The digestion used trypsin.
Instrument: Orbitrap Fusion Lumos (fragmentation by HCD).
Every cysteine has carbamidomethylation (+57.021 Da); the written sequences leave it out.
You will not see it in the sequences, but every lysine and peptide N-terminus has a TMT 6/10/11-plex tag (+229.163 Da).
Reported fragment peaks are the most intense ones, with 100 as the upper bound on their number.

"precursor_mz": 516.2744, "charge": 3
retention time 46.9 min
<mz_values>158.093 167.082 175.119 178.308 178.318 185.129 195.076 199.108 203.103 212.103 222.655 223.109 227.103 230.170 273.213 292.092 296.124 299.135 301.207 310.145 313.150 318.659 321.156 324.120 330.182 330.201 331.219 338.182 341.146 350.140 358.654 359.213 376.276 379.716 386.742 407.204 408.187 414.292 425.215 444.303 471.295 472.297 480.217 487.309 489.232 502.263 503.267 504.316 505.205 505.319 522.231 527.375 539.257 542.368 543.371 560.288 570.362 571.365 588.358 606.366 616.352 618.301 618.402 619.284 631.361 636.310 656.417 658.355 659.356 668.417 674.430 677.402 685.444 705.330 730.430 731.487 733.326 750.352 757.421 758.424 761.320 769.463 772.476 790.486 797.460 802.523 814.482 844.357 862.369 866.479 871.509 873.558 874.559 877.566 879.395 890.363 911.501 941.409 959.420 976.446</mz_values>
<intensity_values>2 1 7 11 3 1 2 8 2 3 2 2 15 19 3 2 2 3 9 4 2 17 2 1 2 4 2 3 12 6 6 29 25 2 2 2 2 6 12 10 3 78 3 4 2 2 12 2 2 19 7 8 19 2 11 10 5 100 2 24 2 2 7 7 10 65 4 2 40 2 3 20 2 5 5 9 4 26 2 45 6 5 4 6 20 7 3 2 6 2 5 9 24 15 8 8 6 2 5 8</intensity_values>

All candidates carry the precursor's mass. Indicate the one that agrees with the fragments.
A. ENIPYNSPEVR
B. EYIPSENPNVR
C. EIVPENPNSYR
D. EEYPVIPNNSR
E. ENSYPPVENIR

Answer: C
Matched b and y ions stand at 2 for A, 2 for B, 15 for C, 2 for D and 3 for E.

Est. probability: 99%
Identified fragments:
y1-NH3 158.093
y1 175.119
internal PE-CO 199.108
internal NP 212.103
internal PE 227.103
intact tag 230.170
internal PNS 299.135
y5-NH3++ 310.145
y5++ 318.659
y2-NH3 321.156
a1 331.219
y2 338.182
internal PEN 341.146
b1 359.213
y3-H2O 407.204
y3-NH3 408.187
y3 425.215
a2 444.303
b2 472.297
y8-NH3++ 480.217
y4-NH3 522.231
y4 539.257
a3 543.371
b3 571.365
y5-H2O 618.301
y5-NH3 619.284
y5 636.310
b4 668.417
y6-NH3 733.326
y6 750.352
a5 769.463
b5 797.460
y7-NH3 862.369
y7 879.395
b6 911.501
y8-NH3 959.420
y8 976.446